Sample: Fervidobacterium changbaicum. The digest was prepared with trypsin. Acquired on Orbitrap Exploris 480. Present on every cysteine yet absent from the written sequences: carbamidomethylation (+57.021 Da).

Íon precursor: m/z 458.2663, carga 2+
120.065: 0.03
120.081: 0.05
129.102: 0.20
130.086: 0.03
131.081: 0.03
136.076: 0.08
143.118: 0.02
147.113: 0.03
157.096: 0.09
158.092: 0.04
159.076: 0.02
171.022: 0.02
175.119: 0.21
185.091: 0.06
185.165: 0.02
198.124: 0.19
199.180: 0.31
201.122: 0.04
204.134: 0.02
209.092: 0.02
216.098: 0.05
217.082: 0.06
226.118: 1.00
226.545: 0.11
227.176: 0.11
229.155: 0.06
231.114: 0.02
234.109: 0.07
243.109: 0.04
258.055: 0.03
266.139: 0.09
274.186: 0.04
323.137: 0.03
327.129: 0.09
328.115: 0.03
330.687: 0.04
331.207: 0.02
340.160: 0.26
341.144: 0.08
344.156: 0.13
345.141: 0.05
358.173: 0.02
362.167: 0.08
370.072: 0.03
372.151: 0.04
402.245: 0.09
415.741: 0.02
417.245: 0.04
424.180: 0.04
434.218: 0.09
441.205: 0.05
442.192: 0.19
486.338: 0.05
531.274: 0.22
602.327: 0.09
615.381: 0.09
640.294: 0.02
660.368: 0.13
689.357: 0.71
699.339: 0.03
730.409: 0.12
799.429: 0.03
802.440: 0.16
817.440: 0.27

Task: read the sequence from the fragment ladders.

A precursor at m/z 458.2663 with charge 2+ means a neutral mass of 914.518 Da.

Beginning at water plus a proton (19.018), read the y ions from the C-terminus:
y1 175.119: +156.101 = R
y2 274.186: +99.067 = V
y3 331.207: +57.021 = G
y4 402.245: +71.038 = A
y6 602.327: +200.082 = a gap, perhaps A + E
y7 689.357: +87.030 = S
y8 802.440: +113.083 = L/I
Spacing between the final y ion and MH+: 113.09 = L/I

These steps get as far as LLS[200.082]AGVR, leaving the gaps open. L = Leu or Ile.

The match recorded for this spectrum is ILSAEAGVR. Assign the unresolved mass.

AE accounts for the 200.082 gap (calc. 200.080).
Peptide mass: 914.519 Da (calculated).

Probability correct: 99%
Labelled peaks: 689.357 -> y(7); 199.180 -> a(2); 175.119 -> y(1); 802.440 -> y(8); 227.176 -> b(2); 602.327 -> y(6); 402.245 -> y(4); 274.186 -> y(2); 158.092 -> y(1)-17; 331.207 -> y(3)